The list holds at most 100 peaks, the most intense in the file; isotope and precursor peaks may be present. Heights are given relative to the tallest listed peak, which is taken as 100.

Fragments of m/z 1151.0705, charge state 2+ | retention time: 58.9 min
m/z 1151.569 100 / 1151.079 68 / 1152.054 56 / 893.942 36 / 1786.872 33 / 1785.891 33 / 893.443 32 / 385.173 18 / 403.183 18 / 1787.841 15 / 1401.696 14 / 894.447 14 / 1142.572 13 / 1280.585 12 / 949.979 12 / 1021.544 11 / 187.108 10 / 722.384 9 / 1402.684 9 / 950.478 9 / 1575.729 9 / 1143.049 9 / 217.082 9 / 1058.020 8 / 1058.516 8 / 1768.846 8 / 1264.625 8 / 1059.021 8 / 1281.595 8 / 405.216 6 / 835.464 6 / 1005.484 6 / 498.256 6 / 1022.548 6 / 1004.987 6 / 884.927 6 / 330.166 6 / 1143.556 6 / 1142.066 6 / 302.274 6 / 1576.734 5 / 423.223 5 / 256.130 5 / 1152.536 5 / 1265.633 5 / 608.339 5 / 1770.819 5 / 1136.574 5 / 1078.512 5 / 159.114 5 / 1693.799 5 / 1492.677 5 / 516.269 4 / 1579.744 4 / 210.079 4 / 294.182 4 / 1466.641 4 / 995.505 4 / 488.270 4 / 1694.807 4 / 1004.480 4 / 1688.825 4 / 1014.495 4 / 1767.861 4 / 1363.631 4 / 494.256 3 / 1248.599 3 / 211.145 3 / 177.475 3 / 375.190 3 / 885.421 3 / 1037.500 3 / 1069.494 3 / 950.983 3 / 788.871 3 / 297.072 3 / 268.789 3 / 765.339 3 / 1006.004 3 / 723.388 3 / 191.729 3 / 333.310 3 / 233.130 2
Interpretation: no confident match
Measured neutral mass: 2300.126 Da

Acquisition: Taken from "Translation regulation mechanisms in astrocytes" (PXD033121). Sampled organism(s): Mus musculus. The peptides result from digestion with trypsin. Mass spectrometer Q Exactive HF, fragmentation HCD.